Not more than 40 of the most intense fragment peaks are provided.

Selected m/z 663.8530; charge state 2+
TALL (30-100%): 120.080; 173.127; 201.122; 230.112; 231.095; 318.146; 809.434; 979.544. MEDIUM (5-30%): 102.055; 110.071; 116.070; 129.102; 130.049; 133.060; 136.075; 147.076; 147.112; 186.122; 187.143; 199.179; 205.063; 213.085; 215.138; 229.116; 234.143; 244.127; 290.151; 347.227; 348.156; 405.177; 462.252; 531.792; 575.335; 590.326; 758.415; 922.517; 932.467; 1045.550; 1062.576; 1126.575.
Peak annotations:
Imm-F	120.08
y1-H2O	129.10
y1	147.11
a2	173.13
b2	201.12
int(M[Oxidation]G)	205.06
int(LD)	229.12
y2	234.14
int(IM[Oxidation]G)	318.15
y3	347.23
b3	348.16
b4	405.18
y4	462.25
y5	575.34
y7	809.43
y8	922.52
y9	979.54
y10-CH4SO	1062.58
y10	1126.58
Top candidate: SIM[Oxidation]GIFSLDLSK (99%)
Molecular formula: C59H99N13O19S
Calculated mass: 1325.6901 Da
Bond coverage: 9 of 11
From protein: HPr family phosphocarrier protein (GXM18_20570, A0ABX6JC16)
Position in protein: 41-52
Species: Blautia producta
Precursor neutral mass: 1325.691 Da
Order not fixed by the main ion series: S1-I2, F6-S7

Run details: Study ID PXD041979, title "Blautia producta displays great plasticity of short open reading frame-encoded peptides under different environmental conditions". The sample comes from Blautia producta ATCC 27340 = DSM 2950. The sample: strain: DSM 2950; genome: CP039126; material: cells; time: exponential phase; medium: YCFA; extract: low-molecular-weight fraction, basic depletion (ACN/TEAB). Digestion was done with trypsin. Precursor fragmentation: HCD.